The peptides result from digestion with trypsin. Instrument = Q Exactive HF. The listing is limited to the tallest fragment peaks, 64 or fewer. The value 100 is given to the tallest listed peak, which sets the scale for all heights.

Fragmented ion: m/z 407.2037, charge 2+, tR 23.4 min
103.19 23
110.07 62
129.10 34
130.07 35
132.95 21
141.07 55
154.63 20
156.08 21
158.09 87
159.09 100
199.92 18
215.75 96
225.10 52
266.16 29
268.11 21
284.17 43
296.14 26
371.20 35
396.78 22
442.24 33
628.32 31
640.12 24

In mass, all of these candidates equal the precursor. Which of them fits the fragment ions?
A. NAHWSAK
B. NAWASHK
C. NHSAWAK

(B)
For the b and y ions, the match counts are 1 for A, 4 for B and 0 for C.

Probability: 98%
Assignments:
| m/z | ion |
|---|---|
| 284.17 | y2+ |
| 371.20 | y3+ |
| 442.24 | y4+ |
| 628.32 | y5+ |
| 129.10 | y1-H2O+ |
| 266.16 | y2-H2O+ |
| 158.09 | a2+ |
| 225.10 | int(SH) |
| 296.14 | int(ASH) |
| 110.07 | immonium H |
| 159.09 | immonium W |